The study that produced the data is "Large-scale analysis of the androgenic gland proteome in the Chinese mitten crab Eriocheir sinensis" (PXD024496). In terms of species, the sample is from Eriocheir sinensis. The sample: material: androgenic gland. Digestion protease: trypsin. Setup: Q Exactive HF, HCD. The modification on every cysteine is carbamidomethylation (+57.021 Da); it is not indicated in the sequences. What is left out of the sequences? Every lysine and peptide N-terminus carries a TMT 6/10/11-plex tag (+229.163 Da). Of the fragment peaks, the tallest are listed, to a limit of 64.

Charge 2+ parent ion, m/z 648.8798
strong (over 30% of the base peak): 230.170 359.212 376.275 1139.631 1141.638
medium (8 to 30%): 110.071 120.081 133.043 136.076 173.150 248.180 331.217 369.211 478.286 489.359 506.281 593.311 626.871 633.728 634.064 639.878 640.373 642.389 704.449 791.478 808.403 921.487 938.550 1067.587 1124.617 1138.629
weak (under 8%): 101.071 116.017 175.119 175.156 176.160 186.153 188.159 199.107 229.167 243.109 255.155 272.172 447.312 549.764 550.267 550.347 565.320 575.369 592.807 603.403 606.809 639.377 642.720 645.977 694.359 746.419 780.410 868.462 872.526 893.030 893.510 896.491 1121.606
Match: EFSTNLK, very high, 98%
Modifications: only the fixed ones; Elemental formula: C53[13C]8H99N11[15N]2O17; Calculated monoisotopic mass: 1295.7491 Da; Explained intensity: 52%; Backbone bonds with an ion: 6 of 6; Protein match: Heat shock protein 83 (HSP90, A0AAF0YZZ3); Location: 483-489
Ion assignments: 120.081 is imm F, 230.170 is whole tag, 331.217 is a1, 359.212 is b1, 376.275 is y1, 478.286 is a2, 489.359 is y2, 506.281 is b2, 565.320 is a3, 593.311 is b3, 603.403 is y3, 639.878 is prec-H2O^2+, 640.373 is prec-NH3^2+, 694.359 is b4, 704.449 is y4, 780.410 is a5, 791.478 is y5, 808.403 is b5, 921.487 is b6, 938.550 is y6